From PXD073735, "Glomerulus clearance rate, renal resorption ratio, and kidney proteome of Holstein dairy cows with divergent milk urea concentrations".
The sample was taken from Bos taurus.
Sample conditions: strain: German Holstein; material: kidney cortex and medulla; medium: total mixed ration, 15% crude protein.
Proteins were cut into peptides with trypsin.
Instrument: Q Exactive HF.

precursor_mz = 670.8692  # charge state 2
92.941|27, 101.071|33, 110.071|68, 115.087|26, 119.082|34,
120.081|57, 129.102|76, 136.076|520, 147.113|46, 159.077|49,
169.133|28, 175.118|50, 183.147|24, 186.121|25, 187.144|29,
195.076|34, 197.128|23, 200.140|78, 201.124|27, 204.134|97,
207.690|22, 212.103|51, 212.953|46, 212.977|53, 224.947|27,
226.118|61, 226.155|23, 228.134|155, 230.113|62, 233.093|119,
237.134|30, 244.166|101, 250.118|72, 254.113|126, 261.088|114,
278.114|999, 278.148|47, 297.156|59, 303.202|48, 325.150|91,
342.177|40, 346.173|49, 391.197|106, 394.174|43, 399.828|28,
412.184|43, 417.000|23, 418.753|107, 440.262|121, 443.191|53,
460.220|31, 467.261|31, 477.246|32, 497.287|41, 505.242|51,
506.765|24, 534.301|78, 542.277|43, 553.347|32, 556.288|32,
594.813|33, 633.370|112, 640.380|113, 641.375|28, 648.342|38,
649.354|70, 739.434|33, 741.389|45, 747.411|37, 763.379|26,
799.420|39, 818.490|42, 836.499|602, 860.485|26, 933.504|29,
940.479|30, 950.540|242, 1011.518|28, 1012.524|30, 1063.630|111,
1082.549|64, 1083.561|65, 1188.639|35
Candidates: {"YNINPVSLHVGK": 0.99}
PTMs: none
Calculated mass: 1339.7248 Da
Mass error: -0.7 ppm
Intensity explained: 66%
Source protein: Alpha-aminoadipic semialdehyde synthase, mitochondrial (AASS, A8E657)
Species: Bos taurus
Marked peaks:
110.07 → imm H
129.10 → y1-H2O
136.08 → imm Y
147.11 → y1
169.13 → internal PV-CO
197.13 → internal PV
200.14 → internal NI-CO
201.12 → internal SL
204.13 → y2
212.10 → internal NP
228.13 → internal NI
237.13 → internal HV
250.12 → a2
261.09 → b2-NH3
278.11 → b2
303.20 → y3
342.18 → internal NIN
391.20 → b3
418.75 → y8++
440.26 → y4
467.26 → y9-NH3++
477.25 → a4
505.24 → b4
534.30 → internal PVSLH
553.35 → y5
633.37 → internal PVSLHV
640.38 → y6
739.43 → y7
818.49 → y8-H2O
836.50 → y8
933.50 → y9-NH3
950.54 → y9
1063.63 → y10